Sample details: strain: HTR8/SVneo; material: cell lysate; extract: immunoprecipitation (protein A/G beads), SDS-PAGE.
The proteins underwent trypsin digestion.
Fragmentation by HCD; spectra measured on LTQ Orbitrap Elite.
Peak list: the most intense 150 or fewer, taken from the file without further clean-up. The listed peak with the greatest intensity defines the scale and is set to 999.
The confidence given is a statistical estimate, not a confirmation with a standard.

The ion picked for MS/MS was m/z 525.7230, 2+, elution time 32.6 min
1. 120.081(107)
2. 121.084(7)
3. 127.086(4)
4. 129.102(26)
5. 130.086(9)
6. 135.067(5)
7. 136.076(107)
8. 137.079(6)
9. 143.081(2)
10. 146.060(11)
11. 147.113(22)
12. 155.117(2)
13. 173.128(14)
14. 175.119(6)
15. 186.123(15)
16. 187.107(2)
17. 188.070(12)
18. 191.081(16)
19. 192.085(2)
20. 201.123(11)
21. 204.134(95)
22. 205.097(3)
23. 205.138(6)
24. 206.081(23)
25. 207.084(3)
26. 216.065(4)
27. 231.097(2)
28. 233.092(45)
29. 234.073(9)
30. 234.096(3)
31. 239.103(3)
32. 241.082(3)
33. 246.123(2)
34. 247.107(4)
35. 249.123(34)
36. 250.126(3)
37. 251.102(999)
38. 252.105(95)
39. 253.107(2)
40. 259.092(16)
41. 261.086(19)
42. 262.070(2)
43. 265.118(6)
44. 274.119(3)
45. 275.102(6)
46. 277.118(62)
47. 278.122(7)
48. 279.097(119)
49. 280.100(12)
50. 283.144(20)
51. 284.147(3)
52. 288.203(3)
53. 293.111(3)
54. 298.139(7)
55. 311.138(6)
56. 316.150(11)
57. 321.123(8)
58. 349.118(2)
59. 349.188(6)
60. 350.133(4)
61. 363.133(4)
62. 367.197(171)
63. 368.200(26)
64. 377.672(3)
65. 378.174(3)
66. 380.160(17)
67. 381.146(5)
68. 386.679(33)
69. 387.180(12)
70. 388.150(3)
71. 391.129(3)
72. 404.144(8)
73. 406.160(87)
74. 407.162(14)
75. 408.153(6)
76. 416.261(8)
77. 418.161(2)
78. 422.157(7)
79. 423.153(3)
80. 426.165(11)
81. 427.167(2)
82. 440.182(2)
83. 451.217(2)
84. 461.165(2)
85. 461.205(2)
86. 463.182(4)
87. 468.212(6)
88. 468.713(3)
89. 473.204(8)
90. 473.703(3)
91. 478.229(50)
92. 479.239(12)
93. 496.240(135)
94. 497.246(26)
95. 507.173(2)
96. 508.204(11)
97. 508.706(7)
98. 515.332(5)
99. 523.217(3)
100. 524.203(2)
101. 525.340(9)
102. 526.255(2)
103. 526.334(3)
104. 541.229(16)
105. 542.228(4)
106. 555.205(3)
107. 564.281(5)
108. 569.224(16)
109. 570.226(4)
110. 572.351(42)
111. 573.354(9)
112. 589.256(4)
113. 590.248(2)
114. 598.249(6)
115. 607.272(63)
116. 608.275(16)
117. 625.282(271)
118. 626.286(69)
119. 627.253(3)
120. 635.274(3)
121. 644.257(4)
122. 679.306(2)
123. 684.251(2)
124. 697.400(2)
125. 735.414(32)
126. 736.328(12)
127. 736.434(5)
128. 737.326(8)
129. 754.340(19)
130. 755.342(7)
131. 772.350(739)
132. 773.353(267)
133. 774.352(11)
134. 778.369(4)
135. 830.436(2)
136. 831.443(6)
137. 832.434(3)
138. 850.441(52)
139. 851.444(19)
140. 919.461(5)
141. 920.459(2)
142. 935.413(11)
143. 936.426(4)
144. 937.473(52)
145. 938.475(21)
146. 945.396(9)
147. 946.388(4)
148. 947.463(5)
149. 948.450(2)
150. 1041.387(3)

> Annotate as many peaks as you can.
147.113 y(1) | 204.134 y(2) | 367.197 y(3) | 496.240 y(4) | 625.282 y(5) | 772.350 y(6) | 386.679 y(6)^2+ | 935.413 y(7) | 468.212 y(7)^2+ | 279.097 b(2) | 426.165 b(3) | 555.205 b(4) | 684.251 b(5) | 129.102 y(1)-H2O | 130.086 y(1)-NH3 | 186.123 y(2)-H2O | 187.107 y(2)-NH3 | 349.188 y(3)-H2O | 478.229 y(4)-H2O | 607.272 y(5)-H2O | 754.340 y(6)-H2O | 377.672 y(6)-H2O^2+ | 261.086 b(2)-H2O | 408.153 b(3)-H2O | 251.102 a(2) | 231.097 int(EE-CO) | 241.082 int(EE-H2O) | 249.123 int(FE-CO) | 259.092 int(EE) | 265.118 int(EY-CO) | 275.102 int(EY-H2O) | 277.118 int(FE) | 283.144 int(YF-CO) | 293.111 int(EY) | 311.138 int(YF) | 350.133 int(EYG) | 388.150 int(FEE-H2O) | 404.144 int(EEY-H2O) | 406.160 int(FEE) | 422.157 int(EEY) | 440.182 int(YFE) | 569.224 int(YFEE) | 120.081 imm F | 136.076 imm Y | 121.084 imm F isotope | 137.079 imm Y isotope | 205.138 y(2) isotope | 250.126 int(FE-CO) isotope | 252.105 a(2) isotope | 253.107 a(2) 2nd isotope | 278.122 int(FE) isotope | 280.100 b(2) isotope | 284.147 int(YF-CO) isotope | 368.200 y(3) isotope | 378.174 y(6)-H2O^2+ isotope | 387.180 y(6)^2+ isotope | 407.162 int(FEE) isotope | 427.167 b(3) isotope | 468.713 y(7)^2+ isotope | 497.246 y(4) isotope | 570.226 int(YFEE) isotope | 608.275 y(5)-H2O isotope | 626.286 y(5) isotope | 755.342 y(6)-H2O isotope | 773.353 y(6) isotope | 774.352 y(6) 2nd isotope

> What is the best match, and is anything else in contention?
DYFEEYGK
ID confidence: 99%
Other contenders: nothing close

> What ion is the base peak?
The ion observed at m/z 251.102 is a(2). It represents the first 2 residues (DY), charge 1+, minus CO.

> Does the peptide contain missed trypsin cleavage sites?
Count: 0.